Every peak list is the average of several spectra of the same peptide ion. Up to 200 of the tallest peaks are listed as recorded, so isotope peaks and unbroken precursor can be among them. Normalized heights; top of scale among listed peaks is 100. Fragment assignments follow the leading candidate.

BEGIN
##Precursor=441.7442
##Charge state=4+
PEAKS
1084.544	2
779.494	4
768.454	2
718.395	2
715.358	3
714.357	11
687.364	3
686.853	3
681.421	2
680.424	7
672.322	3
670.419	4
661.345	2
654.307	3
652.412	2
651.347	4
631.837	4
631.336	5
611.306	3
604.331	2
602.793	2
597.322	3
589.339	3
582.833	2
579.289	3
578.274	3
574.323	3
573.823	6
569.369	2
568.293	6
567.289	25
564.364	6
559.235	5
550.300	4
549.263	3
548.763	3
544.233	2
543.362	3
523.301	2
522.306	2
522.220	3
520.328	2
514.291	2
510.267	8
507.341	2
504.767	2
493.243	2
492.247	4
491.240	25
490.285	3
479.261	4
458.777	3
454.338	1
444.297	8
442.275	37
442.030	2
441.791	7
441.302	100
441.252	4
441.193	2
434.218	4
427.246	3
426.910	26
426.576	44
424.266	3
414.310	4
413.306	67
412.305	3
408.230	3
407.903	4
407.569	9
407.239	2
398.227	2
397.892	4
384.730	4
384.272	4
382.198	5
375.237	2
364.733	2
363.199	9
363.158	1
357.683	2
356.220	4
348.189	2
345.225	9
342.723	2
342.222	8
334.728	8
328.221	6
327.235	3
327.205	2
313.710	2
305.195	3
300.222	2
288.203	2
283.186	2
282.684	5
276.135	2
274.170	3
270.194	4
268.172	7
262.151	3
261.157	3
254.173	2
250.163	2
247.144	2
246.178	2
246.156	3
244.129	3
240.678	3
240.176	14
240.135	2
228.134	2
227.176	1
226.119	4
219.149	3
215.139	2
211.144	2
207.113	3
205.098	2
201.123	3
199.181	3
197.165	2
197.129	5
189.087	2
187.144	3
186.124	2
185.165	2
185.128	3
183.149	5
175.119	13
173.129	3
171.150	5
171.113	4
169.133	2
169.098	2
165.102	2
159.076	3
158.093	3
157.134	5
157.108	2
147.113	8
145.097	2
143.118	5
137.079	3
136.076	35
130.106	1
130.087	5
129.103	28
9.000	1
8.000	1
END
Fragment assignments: 175.119 is y1 +R, 288.203 is y2 +L, 345.225 is y3 +G, 444.297 is y4 +V, 543.362 is y5 +V, 680.424 is y6 +H, 779.494 is y7 +V, 458.777 is y8^2 +H, 523.301 is y9^2 +E, 573.823 is y10^2 +T, 631.336 is y11^2 +N[Deamidated], 348.189 is y12^4 +Q, 375.237 is b3 +KVF, 493.243 is b8^2, 1084.544 is b9 +V, 611.306 is b10^2 +H, 157.108 is y1-H2O, 158.093 is y1-NH3, 270.194 is y2-H2O, 514.291 is y9-H2O^2, 686.853 is y12-NH3^2, 211.144 is b2-NH3, 602.793 is b10-NH3^2, 574.323 is y10^2 13C, 631.837 is y11^2 13C, 681.421 is y6 13C, 687.364 is y12-NH3^2 13C
First choice: KVFQN[Deamidated]TEHVHVVGLR
Confidence: strong, 90%
Could also be: nothing close
Modified residues: deamidation on N5 | Molecular formula: C79H126N24O22 | Calculated monoisotopic mass: 1762.9479 Da | Intensity explained: 12% | From protein: Chromosome partition protein MukB (mukB, P22523) | Species: Escherichia coli | Stretches of unproven order: K1-F3

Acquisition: The sample is from Escherichia coli. For these spectra the fragmentation method was HCD.